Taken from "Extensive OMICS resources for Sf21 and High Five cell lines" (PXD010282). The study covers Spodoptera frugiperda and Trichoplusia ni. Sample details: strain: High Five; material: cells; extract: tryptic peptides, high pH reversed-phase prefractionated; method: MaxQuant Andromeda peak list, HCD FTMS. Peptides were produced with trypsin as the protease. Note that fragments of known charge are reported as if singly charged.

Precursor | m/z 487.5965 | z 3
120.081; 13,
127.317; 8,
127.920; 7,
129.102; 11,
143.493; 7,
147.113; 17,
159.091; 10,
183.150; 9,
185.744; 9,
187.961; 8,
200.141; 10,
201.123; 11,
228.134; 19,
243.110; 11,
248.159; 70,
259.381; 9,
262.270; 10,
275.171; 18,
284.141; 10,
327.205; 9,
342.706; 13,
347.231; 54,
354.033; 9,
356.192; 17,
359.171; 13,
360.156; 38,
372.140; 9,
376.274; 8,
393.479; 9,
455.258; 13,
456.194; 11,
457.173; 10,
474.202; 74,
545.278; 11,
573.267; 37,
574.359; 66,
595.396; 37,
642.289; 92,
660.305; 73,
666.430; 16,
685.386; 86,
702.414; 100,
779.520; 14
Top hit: NPFDVSVQNLVTK
Estimated confidence: secure
Theoretical neutral mass: 1459.7671 Da
Precursor error: +0.4 ppm
Intensity explained: 79%
Backbone bonds with an ion: 9 of 12
Protein match: Stress-induced-phosphoprotein 1 (LOC113497453, A0A7E5VWU5)
Precursor neutral mass: 1459.768 Da
Order not shown by the fragments: N1-F3, N9-L10
Ions assigned: 147.113 y1, 248.159 y2, 347.231 y3, 574.359 y5, 702.414 y6, 359.171 b3, 474.202 b4, 573.267 b5, 660.305 b6, 129.102 y1-H2O, 685.386 y6-NH3, 342.706 y6-H2O²⁺, 456.194 b4-H2O, 457.173 b4-NH3, 642.289 b6-H2O, 200.141 VQ-CO internal, 201.123 VT internal, 228.134 VQ internal, 243.110 QN internal, 327.205 NLV internal, 356.192 QNL internal, 360.156 PFD internal, 120.081 F immonium